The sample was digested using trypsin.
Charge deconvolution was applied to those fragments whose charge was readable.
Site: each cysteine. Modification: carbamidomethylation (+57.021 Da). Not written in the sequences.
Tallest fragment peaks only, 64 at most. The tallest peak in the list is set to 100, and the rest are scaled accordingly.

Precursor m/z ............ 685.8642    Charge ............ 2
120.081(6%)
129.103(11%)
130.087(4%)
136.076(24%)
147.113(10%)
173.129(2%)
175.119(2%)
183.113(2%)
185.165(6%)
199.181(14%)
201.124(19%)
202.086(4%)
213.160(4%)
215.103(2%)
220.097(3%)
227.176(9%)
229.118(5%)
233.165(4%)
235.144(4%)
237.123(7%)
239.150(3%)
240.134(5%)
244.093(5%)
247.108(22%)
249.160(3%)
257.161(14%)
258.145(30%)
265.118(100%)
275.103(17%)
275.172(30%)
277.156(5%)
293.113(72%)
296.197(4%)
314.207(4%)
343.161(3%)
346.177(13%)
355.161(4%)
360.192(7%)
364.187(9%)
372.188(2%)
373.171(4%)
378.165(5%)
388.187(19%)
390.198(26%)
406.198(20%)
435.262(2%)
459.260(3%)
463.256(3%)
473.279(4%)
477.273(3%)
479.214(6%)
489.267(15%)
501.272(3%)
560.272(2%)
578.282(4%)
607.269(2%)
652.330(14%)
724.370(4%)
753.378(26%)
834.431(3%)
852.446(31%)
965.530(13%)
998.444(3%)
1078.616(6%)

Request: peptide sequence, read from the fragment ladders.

The precursor at m/z 685.8642 with charge 2+ has a neutral mass of 1369.714 Da.

Start at 19.018 (water plus a proton) and follow the y series from the C-terminus:
y1 147.113: +128.095 = K
y2 275.172: +128.059 = Q
y3 390.198: +115.026 = D
y4 489.267: +99.069 = V
y5 652.330: +163.063 = Y
y6 753.378: +101.048 = T
y7 852.446: +99.068 = V
y8 965.530: +113.084 = L/I
y9 1078.616: +113.086 = L/I
From the last y ion to the intact peptide (MH+): 292.11 = perhaps E + Y (order unknown)

Take a proton (1.007) as the start and read the b series from the N-terminus:
b2 293.113: +292.106 = perhaps E + Y (order unknown)
b3 406.198: +113.085 = L/I

Sequence with mass gaps: (292.106 Da)LLVTYVDQK. L stands for leucine or isoleucine, which have the same mass.

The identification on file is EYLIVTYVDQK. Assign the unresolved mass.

EY weighs 292.106, for the gap of 292.106.
The whole peptide comes to 1369.713 Da, against 1369.714 measured.

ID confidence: 99%
Ion assignments: y1 = 147.113 | y2 = 275.172 | y3 = 390.198 | y4 = 489.267 | y5 = 652.330 | y6 = 753.378 | y7 = 852.446 | y8 = 965.530 | y9 = 1078.616 | b2 = 293.113 | b3 = 406.198 | y1-H2O = 129.103 | y1-NH3 = 130.087 | y2-H2O = 257.161 | y2-NH3 = 258.145 | y3-H2O = 372.188 | y3-NH3 = 373.171 | y7-H2O = 834.431 | b2-H2O = 275.103 | b3-H2O = 388.187 | b4-H2O = 501.272 | a2 = 265.118 | int. VT-CO = 173.129 | int. VT-H2O = 183.113 | int. IV-CO = 185.165 | int. LI-CO = 199.181 | int. VT = 201.124 | int. IV = 213.160 | int. VD = 215.103 | int. LI = 227.176 | int. DQ = 244.093 | int. YL-CO = 249.160 | int. YL = 277.156 | int. IVT-H2O = 296.197 | int. IVT = 314.207 | int. VDQ = 343.161 | int. VTY-H2O = 346.177 | int. VTY = 364.187 | int. YVD = 378.165 | int. VTYV = 463.256 | int. IVTY = 477.273 | int. TYVD = 479.214 | Imm-Y = 136.076